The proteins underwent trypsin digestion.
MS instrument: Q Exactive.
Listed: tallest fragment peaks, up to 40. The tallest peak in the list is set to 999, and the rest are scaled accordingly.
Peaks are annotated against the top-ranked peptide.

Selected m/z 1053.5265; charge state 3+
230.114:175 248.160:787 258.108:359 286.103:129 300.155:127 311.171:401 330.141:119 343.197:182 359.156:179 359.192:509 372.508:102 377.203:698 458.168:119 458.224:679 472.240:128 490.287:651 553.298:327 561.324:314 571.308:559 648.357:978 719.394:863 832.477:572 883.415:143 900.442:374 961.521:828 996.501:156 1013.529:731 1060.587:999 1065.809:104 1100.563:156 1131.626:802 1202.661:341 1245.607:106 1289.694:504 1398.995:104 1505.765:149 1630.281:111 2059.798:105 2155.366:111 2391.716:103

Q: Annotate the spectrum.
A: y(2) +TK = 248.160 | y(3) +E = 377.203 | y(4) +I = 490.287 | y(5) +A = 561.324 | y(6) +S = 648.357 | y(7) +A = 719.394 | y(8) +I = 832.477 | y(9) +E = 961.521 | y(10) +V = 1060.587 | y(11) +A = 1131.626 | y(12) +A = 1202.661 | y(13) +S = 1289.694 | y(15) +SE = 1505.765 | b(4) = 458.224 | b(5) +I = 571.308 | b(8) +SNQ = 900.442 | b(9) +I = 1013.529 | b(10) +S = 1100.563 | y(3)-H2O = 359.192 | b(3)-H2O = 311.171 | b(5)-H2O = 553.298 | b(8)-NH3 = 883.415 | b(9)-NH3 = 996.501 | b(11)-H2O = 1245.607 | TQ internal = 230.114 | QE internal = 258.108 | AVE internal = 300.155 | SNQ internal = 330.141 | IASA internal = 343.197 | TQE internal = 359.156 | TQEI internal = 472.240

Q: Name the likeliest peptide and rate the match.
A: VTQEISNQISYSTTTSESAAVEIASAIETK [99%]